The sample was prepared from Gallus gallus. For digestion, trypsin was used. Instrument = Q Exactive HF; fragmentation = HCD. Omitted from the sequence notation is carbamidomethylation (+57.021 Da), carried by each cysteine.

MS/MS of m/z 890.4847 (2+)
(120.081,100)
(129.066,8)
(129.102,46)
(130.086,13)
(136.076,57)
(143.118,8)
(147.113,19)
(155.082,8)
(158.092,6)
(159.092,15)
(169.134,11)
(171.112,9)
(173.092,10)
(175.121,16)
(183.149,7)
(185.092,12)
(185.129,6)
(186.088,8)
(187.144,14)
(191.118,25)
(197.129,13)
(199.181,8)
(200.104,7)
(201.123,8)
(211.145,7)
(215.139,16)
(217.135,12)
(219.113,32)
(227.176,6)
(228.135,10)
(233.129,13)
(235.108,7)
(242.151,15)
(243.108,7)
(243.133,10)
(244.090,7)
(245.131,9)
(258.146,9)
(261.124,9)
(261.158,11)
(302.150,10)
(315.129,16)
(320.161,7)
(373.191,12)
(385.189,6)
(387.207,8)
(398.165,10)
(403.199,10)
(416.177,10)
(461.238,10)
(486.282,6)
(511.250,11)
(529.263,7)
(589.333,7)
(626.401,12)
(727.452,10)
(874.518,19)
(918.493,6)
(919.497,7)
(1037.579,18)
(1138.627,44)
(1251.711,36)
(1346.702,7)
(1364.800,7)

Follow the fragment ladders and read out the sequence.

Precursor m/z = 890.4847, charge = 2+, neutral mass = 1778.955 Da.

y ions read from the C-terminal end; the starting point is water plus a proton (19.018):
y1 175.121: +156.103 = R
y 626.401: +451.280 = a gap of unknown composition
y 727.452: +101.051 = T
y 874.518: +147.066 = F
y 1037.579: +163.061 = Y
y 1138.627: +101.048 = T
y 1251.711: +113.084 = L/I
y 1364.800: +113.089 = L/I
The whole peptide (MH+) lies 415.16 above the last y ion, matching a gap of unknown composition

b series from the N-terminal end, starting value H+ (1.007):
b 129.066: +128.059 = a gap, perhaps Q, or A + G
b 200.104: +71.038 = A
b 315.129: +115.025 = D
b 416.177: +101.048 = T
b 529.263: +113.086 = L/I

Combined: (128.059 Da)ADTLLTYFT(451.280 Da)R. These steps give only the mass of each gap. Mass does not tell L from I, so L stands for either.

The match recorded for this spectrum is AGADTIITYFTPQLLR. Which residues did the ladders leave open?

The gap of 128.059 is AG, calculated 128.059.
The gap of 451.280 is PQLL, calculated 451.279.
Calculated mass 1778.957 Da; observed 1778.955 Da.

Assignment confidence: secure, 99%
Identified fragments: 120.081 imm. F, 129.066 b2, 136.076 imm. Y, 158.092 y1-NH3, 175.121 y1, 187.144 internal TI-CO, 197.129 internal TI-H2O, 199.181 internal II-CO, 200.104 b3, 215.139 internal TI, 227.176 internal II, 242.151 internal QL, 315.129 b4, 398.165 b5-H2O, 416.177 b5, 511.250 b6-H2O, 529.263 b6, 626.401 y5, 727.452 y6, 874.518 y7, 1037.579 y8, 1138.627 y9, 1251.711 y10, 1364.800 y11